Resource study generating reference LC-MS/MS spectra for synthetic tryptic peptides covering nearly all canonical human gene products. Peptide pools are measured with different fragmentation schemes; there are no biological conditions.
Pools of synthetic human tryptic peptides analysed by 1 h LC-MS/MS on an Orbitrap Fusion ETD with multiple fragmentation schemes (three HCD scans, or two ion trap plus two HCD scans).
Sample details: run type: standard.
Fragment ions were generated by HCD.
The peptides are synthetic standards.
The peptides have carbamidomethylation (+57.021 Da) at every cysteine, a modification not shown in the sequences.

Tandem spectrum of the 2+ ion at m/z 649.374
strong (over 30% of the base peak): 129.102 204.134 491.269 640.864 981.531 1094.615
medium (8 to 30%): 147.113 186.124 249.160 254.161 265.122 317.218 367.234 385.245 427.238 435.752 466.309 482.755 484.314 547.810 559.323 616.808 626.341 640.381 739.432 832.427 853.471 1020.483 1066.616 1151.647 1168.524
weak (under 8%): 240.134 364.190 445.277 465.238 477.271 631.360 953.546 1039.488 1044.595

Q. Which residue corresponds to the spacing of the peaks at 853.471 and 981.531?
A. A difference of 128.060 is observed; it matches glutamine (Q), residue mass 128.059.

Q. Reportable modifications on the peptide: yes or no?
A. No, none.

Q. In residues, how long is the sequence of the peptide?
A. The peptide has 11 residues.

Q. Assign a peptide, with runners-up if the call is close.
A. PRIVCLNQLGK [confident, 99%]

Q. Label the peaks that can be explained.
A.
m/z 129.102: y1-H2O
m/z 147.113: y1
m/z 186.124: y2-H2O
m/z 204.134: y2
m/z 254.161: b2
m/z 317.218: y3
m/z 427.238: b7^2+
m/z 445.277: y4
m/z 466.309: b4
m/z 482.755: b8-NH3^2+
m/z 491.269: b8^2+
m/z 547.810: b9^2+
m/z 559.323: y5
m/z 626.341: b5
m/z 640.864: parent-NH3^2+
m/z 739.432: b6
m/z 832.427: y7
m/z 853.471: b7
m/z 981.531: b8
m/z 1044.595: y9
m/z 1066.616: a9
m/z 1094.615: b9
m/z 1151.647: b10

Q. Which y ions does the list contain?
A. y1, y2, y3, y4, y5, y7 and y9.

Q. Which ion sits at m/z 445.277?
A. m/z 445.277 is y4: the last 4 residues (QLGK), charge 1+.

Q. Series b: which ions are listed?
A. b2, b4, b5, b6, b7, b8, b9 and b10.